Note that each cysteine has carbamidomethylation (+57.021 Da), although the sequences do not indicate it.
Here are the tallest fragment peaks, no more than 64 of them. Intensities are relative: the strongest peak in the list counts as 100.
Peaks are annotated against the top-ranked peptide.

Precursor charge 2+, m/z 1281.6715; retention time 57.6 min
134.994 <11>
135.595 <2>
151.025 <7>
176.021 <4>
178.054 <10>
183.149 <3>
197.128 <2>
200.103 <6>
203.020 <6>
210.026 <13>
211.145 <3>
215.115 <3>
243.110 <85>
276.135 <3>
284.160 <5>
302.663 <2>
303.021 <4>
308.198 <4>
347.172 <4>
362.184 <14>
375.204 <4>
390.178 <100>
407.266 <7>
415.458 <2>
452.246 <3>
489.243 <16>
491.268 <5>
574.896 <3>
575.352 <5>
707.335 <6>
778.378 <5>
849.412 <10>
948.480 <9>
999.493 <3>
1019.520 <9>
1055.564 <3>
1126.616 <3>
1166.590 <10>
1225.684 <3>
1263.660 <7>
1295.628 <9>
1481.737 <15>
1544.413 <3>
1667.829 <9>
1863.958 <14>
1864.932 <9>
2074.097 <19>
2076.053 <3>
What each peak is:
* 491.268 = y4
* 707.335 = y6
* 778.378 = y7
* 849.412 = y8
* 948.480 = y9
* 1019.520 = y10
* 1166.590 = y11
* 1295.628 = y12
* 1481.737 = y14
* 1667.829 = y16
* 1863.958 = y18
* 2074.097 = y20
* 243.110 = b2
* 390.178 = b3
* 489.243 = b4
* 215.115 = a2
* 362.184 = a3
* 183.149 = PL-CO internal
* 197.128 = VP internal
* 211.145 = PL internal
* 276.135 = QF internal
* 284.160 = PVS internal
* 308.198 = PLP internal
* 375.204 = QFV internal
* 407.266 = VPLP internal
Proposed peptide: [+43.0058]-AQFVPLPVSVSVEFAVAATDCIAK [90%]
Elemental formula: C116H184N28O35S
Calculated mass: 2561.3200 Da
Matched intensity: 76%
Backbone bonds with an ion: 14 of 23
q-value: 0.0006
Neutral mass: 2561.328 Da
Order not shown by the fragments: A1-Q2, P5-L6, P7-V8, S9-V10, S11-V12, T19-D20, C21-K24

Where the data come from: The sample analysed here came from Homo sapiens. Sample conditions: material: conditioned medium; extract: GFP-trap immunoprecipitation after DTBP cross-linking. Protease: trypsin. Instrument = Q Exactive HF; fragmentation = HCD.